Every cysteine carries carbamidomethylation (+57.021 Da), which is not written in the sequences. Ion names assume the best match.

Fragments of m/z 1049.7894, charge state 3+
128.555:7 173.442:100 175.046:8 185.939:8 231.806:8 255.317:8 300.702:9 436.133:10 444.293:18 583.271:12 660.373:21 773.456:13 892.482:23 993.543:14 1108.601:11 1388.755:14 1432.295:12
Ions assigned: 444.293 y4 | 660.373 y6 | 773.456 y7 | 993.543 y9
Proposed sequence: TMATWGGSTQCALDEEGDEDGYLSEGIVR
Assignment confidence: 60%
Measured neutral mass: 3146.346 Da

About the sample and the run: Taxon: Mus musculus. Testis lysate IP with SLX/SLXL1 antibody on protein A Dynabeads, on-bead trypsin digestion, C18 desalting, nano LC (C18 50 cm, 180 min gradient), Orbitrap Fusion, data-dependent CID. Sample conditions: material: testis lysate; treatment: SLX/SLXL1 antibody immunoprecipitation. The enzyme used for digestion was trypsin. For these spectra the fragmentation method was HCD.